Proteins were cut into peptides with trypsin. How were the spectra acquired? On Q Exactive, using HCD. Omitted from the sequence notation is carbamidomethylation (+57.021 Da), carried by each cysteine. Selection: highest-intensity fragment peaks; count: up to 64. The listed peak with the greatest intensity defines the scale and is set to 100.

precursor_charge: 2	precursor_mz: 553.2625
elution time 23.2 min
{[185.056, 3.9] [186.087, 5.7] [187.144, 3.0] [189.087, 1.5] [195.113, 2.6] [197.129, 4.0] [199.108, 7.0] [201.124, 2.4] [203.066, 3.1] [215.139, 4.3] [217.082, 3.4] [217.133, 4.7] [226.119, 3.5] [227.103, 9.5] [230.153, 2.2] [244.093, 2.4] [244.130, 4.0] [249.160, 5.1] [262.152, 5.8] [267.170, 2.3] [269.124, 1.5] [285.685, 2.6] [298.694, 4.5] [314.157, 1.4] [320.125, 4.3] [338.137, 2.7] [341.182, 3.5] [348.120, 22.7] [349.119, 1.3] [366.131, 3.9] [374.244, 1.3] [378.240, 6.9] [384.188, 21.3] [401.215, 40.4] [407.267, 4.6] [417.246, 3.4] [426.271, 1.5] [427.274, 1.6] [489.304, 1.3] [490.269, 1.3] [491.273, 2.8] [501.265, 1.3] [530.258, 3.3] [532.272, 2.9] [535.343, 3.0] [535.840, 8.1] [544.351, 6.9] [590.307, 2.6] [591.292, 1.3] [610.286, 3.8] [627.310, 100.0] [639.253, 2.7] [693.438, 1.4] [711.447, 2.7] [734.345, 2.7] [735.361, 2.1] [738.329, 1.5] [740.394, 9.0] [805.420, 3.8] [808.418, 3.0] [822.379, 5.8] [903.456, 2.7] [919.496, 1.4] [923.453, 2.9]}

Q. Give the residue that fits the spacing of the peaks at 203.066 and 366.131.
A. Observed 163.065, residue mass 163.063, matched to tyrosine (Y).

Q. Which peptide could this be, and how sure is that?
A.
#1 DSYIPEPER [99%]

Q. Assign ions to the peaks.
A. {"b2-H2O": 185.056, "internal-PE-CO": 199.108, "b2": 203.066, "internal-PE": 227.103, "y5++": 314.157, "a3": 338.137, "b3-H2O": 348.120, "b3": 366.131, "y3-NH3": 384.188, "y3": 401.215, "y4": 530.258, "y5-NH3": 610.286, "y5": 627.310, "y6": 740.394, "y7": 903.456}

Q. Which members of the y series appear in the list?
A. y3, y4, y5, y6 and y7.